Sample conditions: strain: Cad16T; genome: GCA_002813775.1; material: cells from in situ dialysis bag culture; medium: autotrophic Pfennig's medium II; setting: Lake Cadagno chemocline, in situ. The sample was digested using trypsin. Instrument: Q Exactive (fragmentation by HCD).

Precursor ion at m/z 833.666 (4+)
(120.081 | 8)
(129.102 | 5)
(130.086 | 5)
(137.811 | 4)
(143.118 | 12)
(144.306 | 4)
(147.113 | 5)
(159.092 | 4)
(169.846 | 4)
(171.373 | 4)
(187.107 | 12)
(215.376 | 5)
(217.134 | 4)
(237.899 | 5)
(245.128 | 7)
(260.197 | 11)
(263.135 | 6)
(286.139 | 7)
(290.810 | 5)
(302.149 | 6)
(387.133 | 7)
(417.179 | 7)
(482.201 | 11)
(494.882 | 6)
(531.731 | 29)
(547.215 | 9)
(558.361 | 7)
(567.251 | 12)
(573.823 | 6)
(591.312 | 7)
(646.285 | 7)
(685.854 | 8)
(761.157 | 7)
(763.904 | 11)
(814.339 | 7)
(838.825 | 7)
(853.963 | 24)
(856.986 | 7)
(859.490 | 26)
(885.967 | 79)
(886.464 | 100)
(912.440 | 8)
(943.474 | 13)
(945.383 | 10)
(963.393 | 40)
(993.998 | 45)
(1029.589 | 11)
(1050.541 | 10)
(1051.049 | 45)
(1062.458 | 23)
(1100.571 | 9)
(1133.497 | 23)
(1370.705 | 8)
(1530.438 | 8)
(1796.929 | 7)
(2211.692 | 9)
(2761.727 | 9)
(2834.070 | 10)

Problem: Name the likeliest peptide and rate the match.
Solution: MGDTAAVDAMVAVLTDPFGVGHM[Oxidation]GITAENLAIK (99%)

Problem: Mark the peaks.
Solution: 120.081 -> immonium F, 129.102 -> y1-H2O, 130.086 -> y1-NH3, 147.113 -> y1, 217.134 -> internal PF-CO, 245.128 -> internal PF, 260.197 -> y2, 286.139 -> internal AVD, 302.149 -> internal PFG, 387.133 -> b4-H2O, 417.179 -> internal VDAM, 547.215 -> b6, 558.361 -> y5, 646.285 -> b7, 685.854 -> y13 2+, 763.904 -> y15 2+, 814.339 -> b9-H2O, 853.963 -> y17-CH4SO 2+, 859.490 -> y8, 885.967 -> y17 2+, 886.464 -> y17 2+ 13C, 943.474 -> y18 2+, 945.383 -> b10-H2O, 963.393 -> b10, 993.998 -> y19 2+, 1029.589 -> y10, 1050.541 -> y20 2+, 1062.458 -> b11, 1133.497 -> b12, 1370.705 -> y13

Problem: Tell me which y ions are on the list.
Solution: y1, y2, y5, y8, y10, y13, y15, y17, y18, y19 and y20.

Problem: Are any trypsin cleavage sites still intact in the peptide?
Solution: None present.

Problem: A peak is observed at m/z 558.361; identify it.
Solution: Identity of m/z 558.361: y5 - the last 5 residues (NLAIK), charge 1+.